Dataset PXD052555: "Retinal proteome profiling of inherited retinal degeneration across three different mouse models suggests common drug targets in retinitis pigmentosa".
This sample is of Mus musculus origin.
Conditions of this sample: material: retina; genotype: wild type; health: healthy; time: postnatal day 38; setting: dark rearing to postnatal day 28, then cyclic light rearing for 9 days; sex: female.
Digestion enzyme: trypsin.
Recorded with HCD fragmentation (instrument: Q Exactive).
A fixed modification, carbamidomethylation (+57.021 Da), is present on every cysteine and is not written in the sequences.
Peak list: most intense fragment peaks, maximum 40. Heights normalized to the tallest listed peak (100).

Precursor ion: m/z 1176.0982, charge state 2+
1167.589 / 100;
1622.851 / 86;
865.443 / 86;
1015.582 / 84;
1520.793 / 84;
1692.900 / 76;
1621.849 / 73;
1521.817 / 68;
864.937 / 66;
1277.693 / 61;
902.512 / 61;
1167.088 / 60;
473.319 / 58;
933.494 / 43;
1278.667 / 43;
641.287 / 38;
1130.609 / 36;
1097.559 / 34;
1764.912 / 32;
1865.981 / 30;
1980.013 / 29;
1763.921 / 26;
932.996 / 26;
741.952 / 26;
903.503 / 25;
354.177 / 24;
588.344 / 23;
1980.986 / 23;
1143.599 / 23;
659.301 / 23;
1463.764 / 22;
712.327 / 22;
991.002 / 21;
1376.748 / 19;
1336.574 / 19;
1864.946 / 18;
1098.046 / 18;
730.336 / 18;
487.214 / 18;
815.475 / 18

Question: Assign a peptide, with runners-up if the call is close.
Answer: GTGGVDTAATGSVFDISNLDRLGK - almost certain

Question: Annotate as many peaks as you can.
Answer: 354.177 b5-H2O, 473.319 y4, 487.214 b6, 588.344 y5, 641.287 b8-H2O, 659.301 b8, 712.327 b9-H2O, 730.336 b9, 815.475 y7, 902.512 y8, 932.996 y18²⁺, 933.494 y18²⁺ 13C, 1015.582 y9, 1130.609 y10, 1167.088 precursor-H2O²⁺, 1167.589 precursor-NH3²⁺, 1277.693 y11, 1376.748 y12, 1463.764 y13, 1520.793 y14, 1621.849 y15, 1622.851 y15 13C, 1692.900 y16, 1763.921 y17, 1764.912 y17 13C, 1864.946 y18, 1980.013 y19

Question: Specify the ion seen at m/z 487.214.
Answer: Identity of m/z 487.214: b6 - the first 6 residues (GTGGVD), charge 1+.

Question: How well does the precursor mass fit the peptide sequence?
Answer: Compared with the calculated m/z (1176.0955), the error amounts to +2.3 ppm.

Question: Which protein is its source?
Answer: Creatine kinase U-type, mitochondrial (Ckmt1, P30275), residues 355 to 378.